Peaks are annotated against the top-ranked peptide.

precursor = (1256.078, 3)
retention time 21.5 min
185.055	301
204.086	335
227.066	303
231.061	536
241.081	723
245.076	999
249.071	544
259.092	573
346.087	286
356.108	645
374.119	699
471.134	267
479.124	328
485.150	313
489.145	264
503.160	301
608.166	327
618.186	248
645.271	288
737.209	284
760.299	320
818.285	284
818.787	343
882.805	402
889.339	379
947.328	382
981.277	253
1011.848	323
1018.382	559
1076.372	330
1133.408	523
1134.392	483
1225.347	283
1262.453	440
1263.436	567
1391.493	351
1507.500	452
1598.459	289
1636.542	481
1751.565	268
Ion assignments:
259.092 → b2
503.160 → b4
618.186 → b5
1751.565 → b14
245.076 → y2-H2O
241.081 → b2-H2O
485.150 → b4-H2O
346.087 → internal DDD
356.108 → internal EED-H2O
374.119 → internal EED
489.145 → internal EEDD
Best hit: EEEDDEEDEEDEEEEEEKEDEDEEEEDDDE as its M+3 isotope, probability 0.60

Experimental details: Protease for the digest: trypsin. Frag. method: HCD.